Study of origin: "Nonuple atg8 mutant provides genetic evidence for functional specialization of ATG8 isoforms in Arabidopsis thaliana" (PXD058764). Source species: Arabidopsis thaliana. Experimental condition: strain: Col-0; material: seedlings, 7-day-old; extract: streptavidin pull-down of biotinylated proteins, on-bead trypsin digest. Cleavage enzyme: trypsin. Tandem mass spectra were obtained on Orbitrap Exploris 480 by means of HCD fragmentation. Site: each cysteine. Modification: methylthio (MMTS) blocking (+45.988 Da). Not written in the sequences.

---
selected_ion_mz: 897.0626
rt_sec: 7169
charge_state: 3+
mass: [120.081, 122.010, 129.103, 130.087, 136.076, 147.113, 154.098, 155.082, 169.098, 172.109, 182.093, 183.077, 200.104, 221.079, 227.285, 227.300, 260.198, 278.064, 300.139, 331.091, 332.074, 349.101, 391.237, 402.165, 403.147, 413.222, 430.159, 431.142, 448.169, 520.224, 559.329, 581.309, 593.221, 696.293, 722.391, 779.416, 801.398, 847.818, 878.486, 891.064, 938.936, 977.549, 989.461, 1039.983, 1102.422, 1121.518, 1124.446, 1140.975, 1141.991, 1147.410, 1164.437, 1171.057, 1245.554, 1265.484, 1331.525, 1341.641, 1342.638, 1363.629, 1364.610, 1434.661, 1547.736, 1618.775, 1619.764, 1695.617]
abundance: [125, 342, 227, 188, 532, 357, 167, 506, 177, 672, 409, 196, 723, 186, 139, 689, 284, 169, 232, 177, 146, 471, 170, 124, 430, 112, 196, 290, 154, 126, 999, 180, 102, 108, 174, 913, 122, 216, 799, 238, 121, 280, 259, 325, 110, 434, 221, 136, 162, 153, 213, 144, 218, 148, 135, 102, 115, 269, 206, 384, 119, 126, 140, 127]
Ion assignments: -
ID: no peptide assigned